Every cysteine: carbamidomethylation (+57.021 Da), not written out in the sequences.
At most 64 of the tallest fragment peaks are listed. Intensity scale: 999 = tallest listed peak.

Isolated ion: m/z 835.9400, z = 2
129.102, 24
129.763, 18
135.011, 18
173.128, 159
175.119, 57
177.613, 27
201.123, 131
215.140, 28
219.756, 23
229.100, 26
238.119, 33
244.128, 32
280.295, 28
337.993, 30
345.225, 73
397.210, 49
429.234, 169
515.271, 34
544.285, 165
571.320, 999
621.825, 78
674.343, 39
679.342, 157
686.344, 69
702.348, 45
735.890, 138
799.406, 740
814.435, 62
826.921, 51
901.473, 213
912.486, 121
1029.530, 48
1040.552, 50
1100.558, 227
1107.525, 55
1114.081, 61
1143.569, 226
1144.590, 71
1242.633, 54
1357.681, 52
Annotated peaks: y1 175.119; y3 345.225; y5 571.320; y6 686.344; y7 814.435; y8 901.473; y9 1029.530; y9++ 515.271; y10 1143.569; y11 1242.633; y11++ 621.825; y12 1357.681; y12++ 679.342; y13++ 735.890; b2 201.123; b4 429.234; b10 1100.558; a2 173.128; precursor-H2O++ 826.921; internal KD 244.128; internal PEGL 397.210
Best match: SLIDVNQSKDPEGLR
Confidence in the match: 0.99
Alternatives: none in contention
Chemical formula: C70H119N21O26
Calculated monoisotopic mass: 1669.8635 Da
Intensity explained: 66%
Residues the ladder does not order: S1-L2, P11-E12, G13-L14

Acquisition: Organism(s): Homo sapiens. Fragmentation method: HCD.